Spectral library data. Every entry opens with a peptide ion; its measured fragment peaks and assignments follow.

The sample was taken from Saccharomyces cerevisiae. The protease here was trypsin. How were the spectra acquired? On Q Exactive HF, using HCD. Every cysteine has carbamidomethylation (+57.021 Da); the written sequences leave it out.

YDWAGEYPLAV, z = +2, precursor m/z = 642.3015
110.071 145
118.087 470 y1
120.081 494
129.103 999
130.065 103
130.087 229
136.076 723 Imm-Y
143.118 265
147.113 206
159.077 135
159.092 764 Imm-W
159.113 103
170.060 139
173.056 105
173.129 109
175.120 245
183.149 554
185.129 112
185.165 765
187.071 185
187.106 131
189.124 572 y2
199.181 130
201.124 153
204.134 198
211.144 430
213.160 256
228.134 156
228.170 318
229.118 133
270.181 189
272.124 150
279.098 131 b2
282.181 294 internal-PLA
326.170 122
373.151 106 internal-DWA
399.262 317 y4
418.268 132
425.242 120
465.175 163 b3
478.798 195
515.332 105
536.210 164 b4
562.325 222 y5
586.332 836
697.377 111
714.394 242
722.277 353 b6
745.453 140
746.466 193
773.425 169
813.472 188
851.373 250
857.344 111 a7
859.540 116
885.343 412 b7
902.460 521
955.589 219
956.597 511
999.479 180
1015.544 271
1070.606 172
1071.616 572
1112.565 122
How sure: confident, 99%